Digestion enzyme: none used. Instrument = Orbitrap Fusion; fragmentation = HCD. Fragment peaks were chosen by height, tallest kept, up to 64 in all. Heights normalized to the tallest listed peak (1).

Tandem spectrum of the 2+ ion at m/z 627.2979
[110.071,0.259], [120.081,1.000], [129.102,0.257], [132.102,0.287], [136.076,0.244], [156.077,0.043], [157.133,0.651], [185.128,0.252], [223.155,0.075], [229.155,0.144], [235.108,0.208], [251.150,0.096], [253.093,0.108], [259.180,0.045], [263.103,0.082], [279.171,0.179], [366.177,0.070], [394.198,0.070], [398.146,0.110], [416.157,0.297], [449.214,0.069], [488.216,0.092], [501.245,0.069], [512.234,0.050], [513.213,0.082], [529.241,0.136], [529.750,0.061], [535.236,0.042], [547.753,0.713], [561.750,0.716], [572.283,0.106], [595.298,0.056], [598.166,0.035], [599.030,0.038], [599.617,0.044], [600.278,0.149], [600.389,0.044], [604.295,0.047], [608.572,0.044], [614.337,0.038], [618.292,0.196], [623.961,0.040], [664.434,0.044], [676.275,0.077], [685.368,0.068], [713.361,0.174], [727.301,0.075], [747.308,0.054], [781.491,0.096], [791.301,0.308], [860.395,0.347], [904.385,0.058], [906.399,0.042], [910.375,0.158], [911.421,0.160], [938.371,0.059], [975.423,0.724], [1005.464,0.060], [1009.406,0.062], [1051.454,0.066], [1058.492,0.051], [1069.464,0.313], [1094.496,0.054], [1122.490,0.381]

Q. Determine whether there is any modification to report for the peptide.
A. Yes. To be listed: oxidation on M7.

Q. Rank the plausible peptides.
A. ALYDHLM(ox)DFL
Match confidence: confident

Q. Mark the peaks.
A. 110.071 = imm. H, 120.081 = imm. F, 132.102 = y1, 136.076 = imm. Y, 157.133 = a2, 185.128 = b2, 223.155 = internal HL-CO, 235.108 = internal DF-CO, 251.150 = internal HL, 253.093 = internal DH, 263.103 = internal DF, 279.171 = y2, 366.177 = internal DHL, 394.198 = y3, 416.157 = internal YDH, 488.216 = b8 2+, 513.213 = internal DHLM(ox), 529.241 = internal LYDH, 535.236 = y8 2+, 561.750 = b9 2+, 572.283 = a5, 595.298 = precursor-CH4SO 2+, 600.278 = b5, 618.292 = precursor-H2O 2+, 685.368 = a6, 713.361 = b6, 860.395 = b7, 906.399 = y7, 911.421 = b8-CH4SO, 975.423 = b8, 1005.464 = y8-CH4SO, 1051.454 = y8-H2O, 1058.492 = b9-CH4SO, 1069.464 = y8, 1094.496 = a9, 1122.490 = b9

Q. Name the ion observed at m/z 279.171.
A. m/z 279.171 is labelled y2, which refers to the last 2 residues (FL), charge 1+.

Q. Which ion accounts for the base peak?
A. m/z 120.081 = imm. F; the immonium ion of phenylalanine.

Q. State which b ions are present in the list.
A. b2, b5, b6, b7, b8 and b9.